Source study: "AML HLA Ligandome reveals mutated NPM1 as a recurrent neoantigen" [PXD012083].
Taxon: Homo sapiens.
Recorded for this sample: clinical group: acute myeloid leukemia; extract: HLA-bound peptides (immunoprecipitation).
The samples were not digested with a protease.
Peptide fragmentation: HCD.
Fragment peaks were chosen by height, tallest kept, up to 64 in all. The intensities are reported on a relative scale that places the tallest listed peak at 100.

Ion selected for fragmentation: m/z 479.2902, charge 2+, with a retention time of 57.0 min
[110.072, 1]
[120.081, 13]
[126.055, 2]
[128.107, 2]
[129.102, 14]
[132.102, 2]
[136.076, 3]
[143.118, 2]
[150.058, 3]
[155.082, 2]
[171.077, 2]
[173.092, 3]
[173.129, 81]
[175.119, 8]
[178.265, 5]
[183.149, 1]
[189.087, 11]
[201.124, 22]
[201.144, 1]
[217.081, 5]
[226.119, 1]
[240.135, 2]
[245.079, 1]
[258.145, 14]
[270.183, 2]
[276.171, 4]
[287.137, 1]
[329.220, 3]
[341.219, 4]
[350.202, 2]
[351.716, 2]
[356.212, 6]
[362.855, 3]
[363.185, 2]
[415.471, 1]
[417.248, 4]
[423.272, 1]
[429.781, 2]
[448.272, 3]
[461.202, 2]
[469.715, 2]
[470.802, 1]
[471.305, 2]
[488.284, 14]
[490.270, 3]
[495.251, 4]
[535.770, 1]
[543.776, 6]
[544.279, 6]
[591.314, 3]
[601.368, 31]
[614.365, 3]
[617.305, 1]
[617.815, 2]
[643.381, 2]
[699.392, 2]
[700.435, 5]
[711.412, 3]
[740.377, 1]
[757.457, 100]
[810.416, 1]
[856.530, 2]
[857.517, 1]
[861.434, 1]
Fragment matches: y1 +R = 175.12 | y3 +IE = 417.25 | y4 +A = 488.28 | y5 +I = 601.37 | y6 +V = 700.44 | y7 +G = 757.46 | y8 +V = 856.53 | b2 +TV = 201.12 | b3 +G = 258.15 | y2-NH3 = 287.14 | b3-H2O = 240.14 | a2 = 173.13 | int(GVI) = 270.18 | int(GVIA) = 341.22
Putative peptide: TVGVIAIER (near certain)
Mods: none; Theoretical neutral mass: 956.5655 Da; Precursor mass error: +0.4 ppm; Explained intensity: 66%